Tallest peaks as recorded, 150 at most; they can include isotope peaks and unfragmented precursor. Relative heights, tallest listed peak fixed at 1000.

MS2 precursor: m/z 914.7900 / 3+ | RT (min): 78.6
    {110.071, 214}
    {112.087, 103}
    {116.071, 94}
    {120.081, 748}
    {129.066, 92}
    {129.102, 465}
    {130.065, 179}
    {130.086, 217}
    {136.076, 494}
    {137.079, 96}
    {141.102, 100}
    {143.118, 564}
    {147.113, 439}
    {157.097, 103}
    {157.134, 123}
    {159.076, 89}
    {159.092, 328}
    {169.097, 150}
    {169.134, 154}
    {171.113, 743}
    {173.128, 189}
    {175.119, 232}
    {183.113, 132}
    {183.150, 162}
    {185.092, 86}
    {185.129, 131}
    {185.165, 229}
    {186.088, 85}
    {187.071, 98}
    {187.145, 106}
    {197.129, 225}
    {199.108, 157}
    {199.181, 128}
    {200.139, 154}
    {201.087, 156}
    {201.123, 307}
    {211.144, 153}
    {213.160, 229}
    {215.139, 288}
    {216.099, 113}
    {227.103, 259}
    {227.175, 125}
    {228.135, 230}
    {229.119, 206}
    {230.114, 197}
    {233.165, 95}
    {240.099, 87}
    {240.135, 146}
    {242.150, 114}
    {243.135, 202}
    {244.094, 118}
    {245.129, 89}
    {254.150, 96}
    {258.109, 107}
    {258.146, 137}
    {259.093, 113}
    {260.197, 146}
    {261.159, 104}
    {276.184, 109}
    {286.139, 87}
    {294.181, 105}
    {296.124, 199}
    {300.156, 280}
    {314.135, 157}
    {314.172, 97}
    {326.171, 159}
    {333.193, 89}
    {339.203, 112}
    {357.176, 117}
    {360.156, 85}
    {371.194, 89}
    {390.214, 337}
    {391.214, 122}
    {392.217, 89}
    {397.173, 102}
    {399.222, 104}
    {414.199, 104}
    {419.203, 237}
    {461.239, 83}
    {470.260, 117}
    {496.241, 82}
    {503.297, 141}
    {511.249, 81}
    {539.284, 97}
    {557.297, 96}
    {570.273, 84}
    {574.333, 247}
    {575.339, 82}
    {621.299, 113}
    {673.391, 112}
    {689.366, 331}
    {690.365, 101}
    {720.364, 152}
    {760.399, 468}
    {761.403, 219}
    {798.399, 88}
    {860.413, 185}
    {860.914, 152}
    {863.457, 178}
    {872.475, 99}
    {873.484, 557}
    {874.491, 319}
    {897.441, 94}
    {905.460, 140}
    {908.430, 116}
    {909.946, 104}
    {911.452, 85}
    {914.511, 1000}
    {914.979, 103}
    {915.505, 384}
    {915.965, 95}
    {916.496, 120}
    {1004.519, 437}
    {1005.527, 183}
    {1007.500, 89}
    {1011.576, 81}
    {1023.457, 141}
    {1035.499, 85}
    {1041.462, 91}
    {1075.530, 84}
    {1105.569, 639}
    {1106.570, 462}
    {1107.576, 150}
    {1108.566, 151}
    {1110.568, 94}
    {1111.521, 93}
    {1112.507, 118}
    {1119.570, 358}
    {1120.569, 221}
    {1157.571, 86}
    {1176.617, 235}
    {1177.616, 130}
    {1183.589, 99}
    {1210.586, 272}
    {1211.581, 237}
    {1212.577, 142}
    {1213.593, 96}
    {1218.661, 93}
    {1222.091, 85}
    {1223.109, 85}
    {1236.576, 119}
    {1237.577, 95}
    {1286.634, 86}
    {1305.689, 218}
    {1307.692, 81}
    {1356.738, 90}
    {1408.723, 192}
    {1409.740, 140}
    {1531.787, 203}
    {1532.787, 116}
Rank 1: VAENDLAGHVGFPESITMIADALGWK at M+1
Est. probability: 90%
Molecular formula: C123H189N31O38S
Matched intensity: 54%
Cleavages seen: 16 of 25
Observed mass: 2741.348 Da (M+1 peak)
Order not fixed by the main ion series: V1-A2, D5-F12, P13-E14
Ion assignments:
120.081,imm(F)
171.113,b_2
1105.569,y_10
143.118,a_2
873.484,y_8
760.399,y_7
129.102,y_1-H2O
1106.570,y_10 M+1
147.113,y_1
1004.519,y_9
390.214,y_3
689.366,y_6
159.092,imm(W)
874.491,y_8 M+1
201.123,internal SI
215.139,internal IT
300.156,b_3
1210.586,b_12
227.103,internal PE
574.333,y_5
1211.581,b_12 M+1
197.129,internal IT-H2O
761.403,y_7 M+1
1305.689,y_12
130.086,y_1-NH3
110.071,imm(H)
229.119,internal DL
1531.787,y_14
296.124,internal PES-H2O
173.128,internal SI-CO
860.413,b_17-H2O^2
1005.527,y_9 M+1
314.135,internal PES
199.108,internal PE-CO
201.087,internal AE
860.914,b_17-H2O^2 M+1
1107.576,y_10 M+2
1212.577,b_12 M+2
503.297,y_4
183.113,internal SI-H2O
185.129,internal LA
157.134,internal LA-CO
391.214,y_3 M+1
244.094,internal EN
357.176,internal DLAG
1532.787,y_14 M+1
242.150,internal LAG
216.099,internal EN-CO
258.109,internal ADA
187.145,internal IT-CO
414.199,b_4
157.097,internal VG
397.173,b_4-NH3
690.365,y_6 M+1
187.071,internal AD
1111.521,b_22-NH3^2
1218.661,y_11
129.066,internal AG
245.129,internal FP
371.194,internal IADA
159.076,internal AD-CO
333.193,y_2
575.339,y_5 M+1

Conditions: Enzyme used for proteolysis: trypsin. Setup: Orbitrap Exploris 480, HCD.